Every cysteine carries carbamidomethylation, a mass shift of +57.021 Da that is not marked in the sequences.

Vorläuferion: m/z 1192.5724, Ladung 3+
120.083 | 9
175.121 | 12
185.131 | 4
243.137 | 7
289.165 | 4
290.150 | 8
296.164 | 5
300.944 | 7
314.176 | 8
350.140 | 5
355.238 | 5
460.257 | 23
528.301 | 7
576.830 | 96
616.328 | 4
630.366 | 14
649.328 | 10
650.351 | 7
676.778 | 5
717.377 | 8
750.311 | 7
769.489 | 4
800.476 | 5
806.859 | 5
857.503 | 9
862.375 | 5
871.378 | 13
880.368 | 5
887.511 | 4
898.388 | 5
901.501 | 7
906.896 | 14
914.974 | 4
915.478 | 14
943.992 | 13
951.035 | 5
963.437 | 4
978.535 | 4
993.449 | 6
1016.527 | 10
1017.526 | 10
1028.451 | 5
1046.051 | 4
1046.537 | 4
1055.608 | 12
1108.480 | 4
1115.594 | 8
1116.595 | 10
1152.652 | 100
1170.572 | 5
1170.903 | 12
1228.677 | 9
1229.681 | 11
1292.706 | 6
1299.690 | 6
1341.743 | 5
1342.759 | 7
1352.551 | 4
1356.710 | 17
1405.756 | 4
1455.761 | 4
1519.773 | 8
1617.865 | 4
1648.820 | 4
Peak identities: y1 +R (175.121); y2 +N (289.165); y5 +NNV (616.328); y6 +T (717.377); y8 +AL (901.501); y9 +D (1016.527); y10 +V (1115.594); y11 +I (1228.677); immonium F (120.083); y9 iso1 (1017.526); y10 iso1 (1116.595); y11 iso1 (1229.681)
Ranking: {"GSGDETYSELRYEGFGPNGSMIIVDALTNNVNR": 0.90}
Modified residues: none
Chemical formula: C152H235N43O55S
Precursor error: +8.9 ppm
Share of listed intensity explained: 15%
Backbone bonds with an ion: 8 of 32
From protein: Probable transcriptional regulatory protein CKN69_03270 (CKN69_03270, A0A2R7ZQM6)
Protein positions: 73-105
Order not shown by the fragments: G1-I22, A26-L27, N29-V31

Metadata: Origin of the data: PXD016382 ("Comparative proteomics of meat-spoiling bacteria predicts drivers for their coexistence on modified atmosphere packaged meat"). Sample conditions: material: bacterial cells; medium: meat simulation medium; time: exponential growth phase. Digest: trypsin. Setup: Q Exactive HF-X, HCD.